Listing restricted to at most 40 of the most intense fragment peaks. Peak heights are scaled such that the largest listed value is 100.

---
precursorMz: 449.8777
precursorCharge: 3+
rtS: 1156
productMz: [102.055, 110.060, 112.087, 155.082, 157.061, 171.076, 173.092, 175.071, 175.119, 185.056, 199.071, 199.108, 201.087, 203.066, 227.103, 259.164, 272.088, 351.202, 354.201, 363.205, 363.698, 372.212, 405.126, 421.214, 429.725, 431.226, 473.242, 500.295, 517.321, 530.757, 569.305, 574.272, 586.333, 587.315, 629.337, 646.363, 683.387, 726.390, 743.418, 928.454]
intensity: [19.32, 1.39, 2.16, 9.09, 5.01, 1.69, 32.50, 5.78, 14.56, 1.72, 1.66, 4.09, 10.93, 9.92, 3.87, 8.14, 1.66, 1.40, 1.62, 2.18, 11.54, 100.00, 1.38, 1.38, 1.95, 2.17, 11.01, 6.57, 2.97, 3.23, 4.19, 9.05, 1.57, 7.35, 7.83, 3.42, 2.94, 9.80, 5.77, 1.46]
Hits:
1) AESDSDPESVRR, 0.99
Mods: none
Formula: C52H86N18O24
Error: +3.7 ppm
Matched intensity: 89%
Bond coverage: 8 of 11
Precursor neutral mass: 1346.611 Da
Peptide ends: one end was not made by the enzyme
Peak identities: 102.055: Imm-E, 112.087: Imm-R-NH3, 173.092: a2, 175.071: SD-CO internal, 175.119: y1, 185.056: SD-H2O internal, 199.108: PE-CO internal, 201.087: b2, 203.066: SD internal, 227.103: PE internal, 259.164: y4++, 363.205: y6-H2O++, 363.698: y6-NH3++, 372.212: y6++, 405.126: SDSD internal, 421.214: y7-NH3++, 429.725: y7++, 473.242: y8++, 500.295: y4-NH3, 517.321: y4, 530.757: y9++, 569.305: PESVR internal, 574.272: y10++, 629.337: y5-NH3, 646.363: y5, 726.390: y6-NH3, 743.418: y6, 928.454: y8-NH3

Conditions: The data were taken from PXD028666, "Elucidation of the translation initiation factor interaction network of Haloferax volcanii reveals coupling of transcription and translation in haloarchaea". Taxon: Haloferax volcanii. Recorded for this sample: material: cytoplasmic extract, nickel affinity eluate; extract: His6-tag co-affinity isolation, tryptic digest. Proteolysis: trypsin. Note that the data were acquired on LTQ Orbitrap Velos with HCD fragmentation.